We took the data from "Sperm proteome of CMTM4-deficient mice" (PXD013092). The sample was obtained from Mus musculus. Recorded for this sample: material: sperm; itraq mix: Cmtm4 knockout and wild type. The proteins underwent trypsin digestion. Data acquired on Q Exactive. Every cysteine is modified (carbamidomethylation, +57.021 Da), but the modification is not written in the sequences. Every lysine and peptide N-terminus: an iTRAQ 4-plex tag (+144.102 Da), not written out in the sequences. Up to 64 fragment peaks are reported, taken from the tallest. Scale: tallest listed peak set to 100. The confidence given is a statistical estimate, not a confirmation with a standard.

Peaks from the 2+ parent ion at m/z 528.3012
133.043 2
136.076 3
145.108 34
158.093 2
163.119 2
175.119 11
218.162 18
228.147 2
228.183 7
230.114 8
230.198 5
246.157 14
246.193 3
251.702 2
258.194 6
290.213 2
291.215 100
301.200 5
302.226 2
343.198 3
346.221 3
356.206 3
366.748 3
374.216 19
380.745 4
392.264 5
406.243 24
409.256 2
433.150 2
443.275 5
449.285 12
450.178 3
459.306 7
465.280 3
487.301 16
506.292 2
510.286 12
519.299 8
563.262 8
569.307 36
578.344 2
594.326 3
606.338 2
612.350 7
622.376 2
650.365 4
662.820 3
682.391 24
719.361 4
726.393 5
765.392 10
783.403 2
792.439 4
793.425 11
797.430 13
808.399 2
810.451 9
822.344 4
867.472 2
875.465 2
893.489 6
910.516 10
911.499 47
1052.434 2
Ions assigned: y1 291.215; y3 465.280; y6 810.451; b1 246.157; b6 765.392; y6-H2O 792.439; y6-NH3 793.425; a1 218.162; prec-H2O 2+ 519.299; cleaved tag 145.108
Call: TMTISSK [uncertain, 50%]; or DIAYGTK [outside chance, 5%]
Observed mass: 1054.588 Da